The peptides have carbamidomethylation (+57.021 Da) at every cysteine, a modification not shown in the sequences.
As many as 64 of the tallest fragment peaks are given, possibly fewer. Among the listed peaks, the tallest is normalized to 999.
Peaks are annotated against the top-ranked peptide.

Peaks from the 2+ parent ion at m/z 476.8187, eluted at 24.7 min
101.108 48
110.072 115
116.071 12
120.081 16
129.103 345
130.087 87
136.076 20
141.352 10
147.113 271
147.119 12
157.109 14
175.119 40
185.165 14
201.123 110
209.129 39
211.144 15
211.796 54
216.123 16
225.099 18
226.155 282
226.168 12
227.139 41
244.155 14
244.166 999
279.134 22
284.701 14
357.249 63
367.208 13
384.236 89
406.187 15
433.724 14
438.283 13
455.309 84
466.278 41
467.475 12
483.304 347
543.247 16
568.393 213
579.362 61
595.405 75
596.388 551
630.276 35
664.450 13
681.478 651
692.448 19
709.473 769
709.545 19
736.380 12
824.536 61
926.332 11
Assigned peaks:
mz,ion
147.11,y1
244.17,y2
357.25,y3
384.24,b3
483.30,b4
596.39,b5
709.47,b6
129.10,y1-H2O
130.09,y1-NH3
226.16,y2-H2O
227.14,y2-NH3
367.21,b3-NH3
466.28,b4-NH3
579.36,b5-NH3
692.45,b6-NH3
455.31,a4
568.39,a5
681.48,a6
211.14,internal-LP
101.11,imm. K
Ranking:
1) RVQVILPK - 99%
Modifications: none
Precursor mass error: -0.1 ppm
Bonds covered: 5 of 7
Observed mass: 951.623 Da

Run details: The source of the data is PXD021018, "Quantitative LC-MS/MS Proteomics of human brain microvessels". Sample: Homo sapiens. Conditions of this sample: material: brain microvessels; extract: tryptic peptides (FASP). Protease for the digest: trypsin. Mass spectrometer Q Exactive HF, fragmentation HCD.